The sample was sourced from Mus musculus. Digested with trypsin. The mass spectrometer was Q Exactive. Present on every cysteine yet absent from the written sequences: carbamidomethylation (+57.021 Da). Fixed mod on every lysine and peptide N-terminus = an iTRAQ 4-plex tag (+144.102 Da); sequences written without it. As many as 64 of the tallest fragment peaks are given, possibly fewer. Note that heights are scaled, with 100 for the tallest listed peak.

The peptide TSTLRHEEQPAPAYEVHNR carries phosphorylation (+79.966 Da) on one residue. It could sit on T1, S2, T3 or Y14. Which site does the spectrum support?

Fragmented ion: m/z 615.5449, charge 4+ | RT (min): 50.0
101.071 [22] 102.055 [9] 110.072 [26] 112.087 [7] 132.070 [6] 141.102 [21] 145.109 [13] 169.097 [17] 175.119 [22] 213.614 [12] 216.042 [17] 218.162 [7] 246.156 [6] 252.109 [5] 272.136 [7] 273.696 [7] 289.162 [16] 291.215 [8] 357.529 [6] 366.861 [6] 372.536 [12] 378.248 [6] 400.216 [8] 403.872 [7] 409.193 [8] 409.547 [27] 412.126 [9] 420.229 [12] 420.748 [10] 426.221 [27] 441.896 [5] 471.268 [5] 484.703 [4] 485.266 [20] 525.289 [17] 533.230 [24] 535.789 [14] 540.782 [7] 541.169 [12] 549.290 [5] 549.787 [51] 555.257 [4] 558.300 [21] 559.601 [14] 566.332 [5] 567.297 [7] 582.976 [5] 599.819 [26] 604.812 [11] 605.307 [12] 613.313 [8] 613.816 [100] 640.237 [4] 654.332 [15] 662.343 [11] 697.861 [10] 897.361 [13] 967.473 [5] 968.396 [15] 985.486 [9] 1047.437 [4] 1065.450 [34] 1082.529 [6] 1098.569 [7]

When tested against b8^2+ at 549.787, b9^2+ at 613.816 and y8 at 1065.450, the placement at Y14 holds and the placement at T3 does not. Looking at b8^2+ at 549.787, b9^2+ at 613.816 and y8 at 1065.450, the match is with Y14, not with S2. Checked against b8^2+ at 549.787, b9^2+ at 613.816 and y8 at 1065.450: Y14 fits, no fit for T1. The peptide is TSTLRHEEQPAPAY[Phospho]EVHNR, with the modification on Y14.

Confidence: almost certain, 99%
Ion assignments: 101.07 Imm-Q, 102.06 Imm-E, 110.07 Imm-H, 112.09 Imm-R-17, 141.10 PA-28 internal, 145.11 cleaved tag, 169.10 PA internal, 175.12 y1, 213.61 y3^2+, 216.04 Imm-Y(ph), 218.16 a1, 246.16 b1, 252.11 HN internal, 272.14 y2-17, 289.16 y2, 366.86 b8^3+, 409.19 y3-17, 409.55 b9^3+, 412.13 PAY[Phospho] internal, 420.75 b6^2+, 426.22 y3, 441.90 b10^3+, 484.70 y7^2+, 485.27 b7^2+, 525.29 y4, 533.23 y8^2+, 540.78 b8-18^2+, 541.17 PAY[Phospho]E internal, 549.79 b8^2+, 604.81 b9-18^2+, 605.31 b9-17^2+, 613.82 b9^2+, 640.24 PAY[Phospho]EV internal, 654.33 y5, 662.34 b10^2+, 697.86 b11^2+, 897.36 y6, 968.40 y7, 1047.44 y8-18, 1065.45 y8, 1098.57 b8